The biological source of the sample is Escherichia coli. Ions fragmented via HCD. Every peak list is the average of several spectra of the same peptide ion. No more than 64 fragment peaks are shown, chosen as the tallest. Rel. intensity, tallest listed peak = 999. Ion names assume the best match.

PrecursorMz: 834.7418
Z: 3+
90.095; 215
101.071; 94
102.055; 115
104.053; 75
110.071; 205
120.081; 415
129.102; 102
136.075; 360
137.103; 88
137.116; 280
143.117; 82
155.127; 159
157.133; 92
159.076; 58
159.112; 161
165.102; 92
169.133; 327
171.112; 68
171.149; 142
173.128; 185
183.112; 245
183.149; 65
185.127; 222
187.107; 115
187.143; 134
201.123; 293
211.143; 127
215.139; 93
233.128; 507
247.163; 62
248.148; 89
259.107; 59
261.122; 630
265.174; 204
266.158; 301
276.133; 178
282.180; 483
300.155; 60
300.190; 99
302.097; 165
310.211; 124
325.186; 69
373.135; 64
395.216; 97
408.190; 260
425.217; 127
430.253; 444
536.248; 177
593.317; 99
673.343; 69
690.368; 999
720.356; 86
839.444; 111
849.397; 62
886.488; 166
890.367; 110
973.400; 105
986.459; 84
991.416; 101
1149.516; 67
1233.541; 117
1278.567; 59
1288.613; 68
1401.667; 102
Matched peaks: b_2+ +IS at 201.123, b_3+ +V at 300.190, b_2-H2O+ at 183.112, b_3-H2O+ at 282.180, a_2+ at 173.128, Imm-E at 102.055, Imm-M at 104.053, Imm-F at 120.081, Imm-Y at 136.075
Assignment: ISVVGMYRN(+0.98)EETLEPVPYFQ(+0.98)K(+0.98) (toss-up, 45%); alternatively ISVVGMYR(+0.98)NEETLEPVPYFQ(+0.98)K(+0.98) (long shot, 10%)